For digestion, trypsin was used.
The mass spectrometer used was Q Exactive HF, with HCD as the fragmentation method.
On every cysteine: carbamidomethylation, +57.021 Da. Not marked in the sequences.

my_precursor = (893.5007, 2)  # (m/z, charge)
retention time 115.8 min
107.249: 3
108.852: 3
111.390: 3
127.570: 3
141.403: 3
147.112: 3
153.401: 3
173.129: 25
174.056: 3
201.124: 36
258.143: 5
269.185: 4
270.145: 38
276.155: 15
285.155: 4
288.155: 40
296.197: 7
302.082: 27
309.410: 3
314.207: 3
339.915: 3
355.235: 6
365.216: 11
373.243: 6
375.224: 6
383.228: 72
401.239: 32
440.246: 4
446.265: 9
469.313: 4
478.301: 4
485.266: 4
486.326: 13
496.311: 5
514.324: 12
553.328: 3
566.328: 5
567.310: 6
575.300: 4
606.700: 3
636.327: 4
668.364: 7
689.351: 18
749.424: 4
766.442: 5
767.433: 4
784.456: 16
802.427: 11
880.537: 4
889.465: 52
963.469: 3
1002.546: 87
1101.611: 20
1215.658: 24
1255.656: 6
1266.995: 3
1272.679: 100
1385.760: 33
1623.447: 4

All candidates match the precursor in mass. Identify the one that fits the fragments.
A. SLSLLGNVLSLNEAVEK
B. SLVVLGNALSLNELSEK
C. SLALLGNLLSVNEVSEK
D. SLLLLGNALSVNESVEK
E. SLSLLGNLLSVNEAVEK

A, SLSLLGNVLSLNEAVEK.

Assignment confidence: high, 99%
Annotated peaks: y12 at 1272.679; y9 at 1002.546; b4-H2O at 383.228; y8 at 889.465; b3 at 288.155; b3-H2O at 270.145; b2 at 201.124; y13 at 1385.760; b4 at 401.239; a2 at 173.129; y11 at 1215.658; y10 at 1101.611; y6 at 689.351; b8 at 784.456; y2 at 276.155; a5 at 486.326; b5 at 514.324; y7 at 802.427; y4 at 446.265; internal LSL-H2O at 296.197; b7-NH3 at 668.364; y3 at 375.224; a4 at 373.243; y12-NH3 at 1255.656; y2-H2O at 258.143; b5-H2O at 496.311; b8-H2O at 766.442; b8-NH3 at 767.433; y5 at 575.300; internal LGN at 285.155; internal LSL at 314.207; b6-H2O at 553.328; y1 at 147.112